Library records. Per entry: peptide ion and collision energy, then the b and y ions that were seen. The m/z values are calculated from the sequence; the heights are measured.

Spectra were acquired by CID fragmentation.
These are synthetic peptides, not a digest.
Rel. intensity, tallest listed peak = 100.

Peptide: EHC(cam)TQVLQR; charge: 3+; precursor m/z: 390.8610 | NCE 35
	175.12|3 y1
	208.63|16 y3^2+
	258.17|12 y4^2+
	264.60|2 b4^2+
	303.18|35 y2
	322.20|3 y5^2+
	328.63|39 b5^2+
	378.16|66 b6^2+
	416.26|100 y3
	427.14|1 b3
	434.70|25 b7^2+
	452.74|2 y7^2+
	498.73|2 b8^2+
	515.33|57 y4
	528.19|4 b4
	656.25|17 b5
	755.31|8 b6

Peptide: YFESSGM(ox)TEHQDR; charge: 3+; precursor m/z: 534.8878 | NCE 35
	311.14|12 b2
	440.18|4 b3
	495.21|5 y8^2+
	582.24|27 y10^2+
	614.25|3 b5
	646.76|100 y11^2+
	720.30|15 y12^2+

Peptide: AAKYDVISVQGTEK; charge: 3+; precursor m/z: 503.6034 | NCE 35
	271.18|6 b3
	276.16|1 y2
	281.65|3 y5^2+
	324.67|5 b6^2+
	331.18|10 y6^2+
	374.70|51 y7^2+
	377.20|3 y3
	381.21|49 b7^2+
	424.73|12 b8^2+
	431.24|21 y8^2+
	434.22|42 y4
	474.26|13 b9^2+
	480.77|2 y9^2+
	538.29|30 b10^2+
	549.27|3 b5
	562.28|56 y5
	566.80|3 b11^2+
	617.33|3 b12^2+
	619.82|2 y11^2+
	648.34|80 b6
	661.35|20 y6
	681.85|9 b13^2+
	683.86|3 y12^2+
	748.38|100 y7
	761.42|38 b7
	848.45|8 b8
	861.47|4 y8
	947.52|2 b9

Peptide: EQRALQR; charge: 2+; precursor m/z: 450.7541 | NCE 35
	175.12|11 y1
	243.13|3 b4^2+
	244.15|3 y4^2+
	258.11|3 b2
	303.18|5 y2
	322.20|3 y5^2+
	386.23|100 y6^2+
	414.21|9 b3
	416.26|6 y3
	487.30|8 y4
	598.33|3 b5
	726.39|11 b6

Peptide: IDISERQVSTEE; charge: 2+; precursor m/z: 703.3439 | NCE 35
	277.10|8 y2
	342.20|2 b3
	378.15|9 y3
	429.23|10 b4
	465.18|39 y4
	471.26|3 b8^2+
	514.77|2 b9^2+
	558.28|5 b5
	564.25|13 y5
	565.30|6 b10^2+
	589.29|16 y10^2+
	629.82|52 b11^2+
	646.80|5 y11^2+
	692.31|7 y6
	714.38|6 b6
	842.44|9 b7
	848.41|7 y7
	941.51|100 b8
	977.45|3 y8
	1028.54|25 b9
	1064.49|12 y9
	1129.58|24 b10
	1177.57|2 y10
	1258.63|4 b11

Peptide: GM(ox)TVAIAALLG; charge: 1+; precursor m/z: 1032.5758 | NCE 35
	660.34|2 b7
	731.38|6 b8
	844.46|43 b9
	957.54|100 b10

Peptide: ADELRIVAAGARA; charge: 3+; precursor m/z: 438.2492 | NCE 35
	159.10|2 y3^2+
	187.07|11 b2
	223.13|9 y5^2+
	258.65|18 y6^2+
	308.18|5 y7^2+
	316.11|3 b3
	317.19|10 y3
	349.70|10 b6^2+
	364.72|3 y8^2+
	374.21|97 y4
	399.23|100 b7^2+
	429.20|14 b4
	445.25|42 y5
	470.27|64 b9^2+
	498.78|6 b10^2+
	499.32|17 y10^2+
	516.29|91 y6
	534.30|1 b11^2+
	563.84|35 y11^2+
	585.30|6 b5
	612.35|6 b12^2+
	615.36|5 y7
	621.35|7 y12^2+
	698.38|14 b6
	728.44|1 y8
	797.45|13 b7
	868.49|7 b8